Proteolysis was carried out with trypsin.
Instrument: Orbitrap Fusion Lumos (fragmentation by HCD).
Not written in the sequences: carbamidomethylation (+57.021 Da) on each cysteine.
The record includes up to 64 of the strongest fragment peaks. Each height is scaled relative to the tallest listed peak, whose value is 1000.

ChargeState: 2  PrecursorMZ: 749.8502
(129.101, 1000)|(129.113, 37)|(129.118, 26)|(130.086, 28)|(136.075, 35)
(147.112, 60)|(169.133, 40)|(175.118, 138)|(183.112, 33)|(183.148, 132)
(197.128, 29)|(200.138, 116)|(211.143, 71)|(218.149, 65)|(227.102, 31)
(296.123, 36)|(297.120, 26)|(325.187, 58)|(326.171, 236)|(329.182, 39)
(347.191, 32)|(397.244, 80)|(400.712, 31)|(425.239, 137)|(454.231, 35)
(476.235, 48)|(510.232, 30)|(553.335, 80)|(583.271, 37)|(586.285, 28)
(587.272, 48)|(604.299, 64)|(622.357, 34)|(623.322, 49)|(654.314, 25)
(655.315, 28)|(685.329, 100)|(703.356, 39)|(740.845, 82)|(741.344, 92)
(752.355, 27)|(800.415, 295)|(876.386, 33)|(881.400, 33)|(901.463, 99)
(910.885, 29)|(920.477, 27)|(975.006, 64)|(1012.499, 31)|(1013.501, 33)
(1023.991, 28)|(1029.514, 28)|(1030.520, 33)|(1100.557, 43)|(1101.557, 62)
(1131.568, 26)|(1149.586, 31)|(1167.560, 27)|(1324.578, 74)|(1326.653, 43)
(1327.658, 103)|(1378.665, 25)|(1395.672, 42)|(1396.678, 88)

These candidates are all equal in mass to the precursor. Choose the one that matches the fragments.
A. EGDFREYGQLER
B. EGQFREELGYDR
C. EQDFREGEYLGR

B
For the b and y ions, the match counts are 3 for A, 8 for B and 3 for C.

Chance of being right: 99%
Peak assignments:
m/z 175.118: y1
m/z 685.329: y11++
m/z 741.344: precursor-NH3++
m/z 740.845: precursor-H2O++
m/z 1324.578: b11
m/z 623.322: y5
m/z 129.113: imm R
m/z 136.075: imm Y
m/z 881.400: y7
m/z 876.386: b7
m/z 510.232: y4
m/z 752.355: y6
m/z 297.120: b3-H2O